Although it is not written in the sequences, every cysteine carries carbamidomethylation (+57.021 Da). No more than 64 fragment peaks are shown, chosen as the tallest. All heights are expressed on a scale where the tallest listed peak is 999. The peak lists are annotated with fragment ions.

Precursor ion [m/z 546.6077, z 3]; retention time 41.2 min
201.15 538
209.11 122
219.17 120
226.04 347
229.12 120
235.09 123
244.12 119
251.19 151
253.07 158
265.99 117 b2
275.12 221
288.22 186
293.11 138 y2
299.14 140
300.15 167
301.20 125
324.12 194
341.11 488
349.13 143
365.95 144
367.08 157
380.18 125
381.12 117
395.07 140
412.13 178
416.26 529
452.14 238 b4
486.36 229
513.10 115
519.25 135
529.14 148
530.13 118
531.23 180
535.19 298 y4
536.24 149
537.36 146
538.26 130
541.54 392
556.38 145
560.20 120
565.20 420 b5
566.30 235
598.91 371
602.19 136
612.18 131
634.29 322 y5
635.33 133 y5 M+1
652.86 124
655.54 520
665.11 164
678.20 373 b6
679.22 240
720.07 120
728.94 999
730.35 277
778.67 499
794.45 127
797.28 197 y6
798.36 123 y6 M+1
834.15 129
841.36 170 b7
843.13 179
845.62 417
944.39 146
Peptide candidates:
* HQDALLYYVELHH (prob. 0.99)
Monoisotopic mass: 1636.7998 Da | Mass error: +0.9 ppm | Share of listed intensity explained: 18% | Backbone bonds with an ion: 8 of 12 | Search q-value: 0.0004 | Protein: Uncharacterized protein YgaN (ygaN, P97028) | Residues: 166-178 | Species: Bacillus subtilis | Order not fixed by the main ion series: H1-Q2, D3-A4, E10-L11

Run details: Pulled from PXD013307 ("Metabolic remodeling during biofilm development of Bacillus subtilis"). Sample source (organism): Bacillus subtilis subsp. subtilis NCIB 3610 = ATCC 6051 = DSM 10. Digestion of the proteins employed trypsin. Fragment ions were generated by HCD. Fragment masses are of low resolution, good to about 0.5 m/z.